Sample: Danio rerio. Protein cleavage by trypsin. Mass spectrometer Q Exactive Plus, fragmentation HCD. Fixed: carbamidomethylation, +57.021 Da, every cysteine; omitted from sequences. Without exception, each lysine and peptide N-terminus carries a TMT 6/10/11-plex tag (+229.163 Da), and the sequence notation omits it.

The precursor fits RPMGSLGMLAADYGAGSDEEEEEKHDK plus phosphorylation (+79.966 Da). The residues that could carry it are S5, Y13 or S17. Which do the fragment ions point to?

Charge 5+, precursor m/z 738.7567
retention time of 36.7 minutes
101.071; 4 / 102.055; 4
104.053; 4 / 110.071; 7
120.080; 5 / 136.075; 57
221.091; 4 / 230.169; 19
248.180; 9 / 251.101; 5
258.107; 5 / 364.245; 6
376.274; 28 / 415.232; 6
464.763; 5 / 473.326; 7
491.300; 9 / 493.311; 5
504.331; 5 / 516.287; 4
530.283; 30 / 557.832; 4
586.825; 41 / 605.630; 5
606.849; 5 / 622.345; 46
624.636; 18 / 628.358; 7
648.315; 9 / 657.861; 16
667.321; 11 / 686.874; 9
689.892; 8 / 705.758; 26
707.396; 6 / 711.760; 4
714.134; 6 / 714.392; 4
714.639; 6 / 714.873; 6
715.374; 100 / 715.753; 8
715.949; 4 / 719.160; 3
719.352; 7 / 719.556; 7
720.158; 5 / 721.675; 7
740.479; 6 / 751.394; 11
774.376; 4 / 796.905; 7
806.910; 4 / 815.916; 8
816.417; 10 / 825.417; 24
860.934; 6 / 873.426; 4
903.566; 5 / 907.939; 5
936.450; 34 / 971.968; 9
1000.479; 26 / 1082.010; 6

The modified residue is S17: RPMGSLGMLAADYGAGS[Phospho]DEEEEEKHDK. Ion(s) b13++ at 796.905, b14++ at 825.417 and b15++ at 860.934: match for S17, no match for Y13. Take b8++ at 530.283, b9++ at 586.825 and b12++ at 715.374: this evidence fits S17 and not S5.

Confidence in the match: 0.98
Matched peaks:
102.06,imm. E
104.05,imm. M
110.07,imm. H
136.08,imm. Y
221.09,internal-YG
230.17,cleaved tag
258.11,internal-AAD
376.27,y1
464.76,b7++
491.30,y2
493.31,y4++
530.28,b8++
557.83,y5++
586.83,b9++
622.35,b10++
628.36,y3
657.86,b11++
686.87,y7++
715.37,b12++
719.16,precursor-H3PO4^5
751.39,y8++
796.91,b13++
806.91,y9-H2O++
815.92,y9++
816.42,b14-H2O++
825.42,b14++
860.93,b15++
873.43,y10++
907.94,y11-H3PO4++
936.45,y12-H3PO4++
971.97,y13-H3PO4++
1000.48,y14-H3PO4++
1082.01,y15-H3PO4++